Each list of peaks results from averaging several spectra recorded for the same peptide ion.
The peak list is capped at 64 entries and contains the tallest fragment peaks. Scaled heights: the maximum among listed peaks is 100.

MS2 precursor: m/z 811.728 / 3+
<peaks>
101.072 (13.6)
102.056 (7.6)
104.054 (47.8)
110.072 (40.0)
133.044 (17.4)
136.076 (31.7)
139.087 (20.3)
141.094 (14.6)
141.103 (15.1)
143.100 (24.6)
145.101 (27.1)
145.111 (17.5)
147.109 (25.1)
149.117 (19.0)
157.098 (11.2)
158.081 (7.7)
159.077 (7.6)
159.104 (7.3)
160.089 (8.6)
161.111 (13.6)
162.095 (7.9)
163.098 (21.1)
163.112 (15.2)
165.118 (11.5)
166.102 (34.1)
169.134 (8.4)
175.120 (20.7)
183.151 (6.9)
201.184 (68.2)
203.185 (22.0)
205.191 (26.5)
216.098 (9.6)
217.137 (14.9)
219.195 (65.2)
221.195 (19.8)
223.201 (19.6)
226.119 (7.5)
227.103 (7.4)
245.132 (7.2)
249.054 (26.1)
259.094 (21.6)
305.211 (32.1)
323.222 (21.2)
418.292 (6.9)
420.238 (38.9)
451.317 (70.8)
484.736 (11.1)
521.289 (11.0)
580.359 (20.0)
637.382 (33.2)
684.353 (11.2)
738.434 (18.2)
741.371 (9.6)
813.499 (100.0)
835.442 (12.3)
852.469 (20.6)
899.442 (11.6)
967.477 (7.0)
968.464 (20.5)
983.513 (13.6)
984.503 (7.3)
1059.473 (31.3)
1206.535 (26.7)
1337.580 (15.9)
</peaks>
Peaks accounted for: {"451.317": "y1 +K(itraq8)", "580.359": "y2 +E", "637.382": "y3 +G", "738.434": "y4 +T", "852.469": "y5 +N", "983.513": "y6 +M", "420.238": "b1 +(itraq8)-N(deam)", "521.289": "b2 +T", "684.353": "b3 +Y", "741.371": "b4 +G", "899.442": "b6 +TG", "1059.473": "b7 +C(cam)", "1206.535": "b8 +F", "1337.580": "b9 +M", "835.442": "y5-NH3", "216.098": "internal GTG", "102.056": "immonium E", "104.054": "immonium M", "133.044": "immonium C(cam)", "136.076": "immonium Y", "305.211": "cleaved tag", "984.503": "y6 isotope"}
Peptide call: (itraq8)-N(deam)TYGTGC(cam)FMLMNTGEK(itraq8)
Posterior probability: 99%
Calculated mass: 2432.1636 Da; Bonds covered: 14 of 15; Source protein: Glycerol kinase (glpK, P0A6F3); Position in protein: 264-279; Taxon: Escherichia coli

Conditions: The sample comes from Escherichia coli. Tandem mass spectra were obtained by HCD.